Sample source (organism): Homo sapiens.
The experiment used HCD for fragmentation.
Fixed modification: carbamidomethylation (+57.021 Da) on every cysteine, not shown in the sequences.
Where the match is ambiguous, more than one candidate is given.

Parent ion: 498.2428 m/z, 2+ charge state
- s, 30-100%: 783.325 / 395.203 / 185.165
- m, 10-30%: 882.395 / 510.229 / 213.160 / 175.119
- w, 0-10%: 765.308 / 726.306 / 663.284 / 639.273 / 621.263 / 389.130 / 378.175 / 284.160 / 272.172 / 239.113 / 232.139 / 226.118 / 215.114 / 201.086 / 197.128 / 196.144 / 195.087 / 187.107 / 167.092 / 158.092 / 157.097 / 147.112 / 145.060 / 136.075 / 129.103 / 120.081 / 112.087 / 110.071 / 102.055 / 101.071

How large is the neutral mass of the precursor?
994.471 Da, i.e. (m/z − 1.00728) × 2.

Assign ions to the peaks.
  175.119 y(1) +R
  232.139 y(2) +G
  395.203 y(3) +Y
  510.229 y(4) +D
  639.273 y(5) +E
  726.306 y(6) +S
  783.325 y(7) +G
  882.395 y(8) +V
  213.160 b(2) +LV
  158.092 y(1)-NH3
  215.114 y(2)-NH3
  378.175 y(3)-NH3
  621.263 y(5)-H2O
  765.308 y(7)-H2O
  185.165 a(2)
  129.103 int. VG-CO
  145.060 int. GS
  157.097 int. VG
  389.130 int. GSED
  102.055 immonium E
  112.087 immonium R-NH3
  136.075 immonium Y

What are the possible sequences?
LVGSEDYGR, high, 99%

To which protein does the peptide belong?
Spectrin alpha chain, non-erythrocytic 1 (SPTAN1, Q13813), residues 1786 to 1794.

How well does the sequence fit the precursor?
The computed m/z is 498.2433; the error is therefore -0.9 ppm.

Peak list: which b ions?
b2.

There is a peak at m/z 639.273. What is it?
The peak at m/z 639.273 belongs to y(5), i.e. the last 5 residues (EDYGR), charge 1+.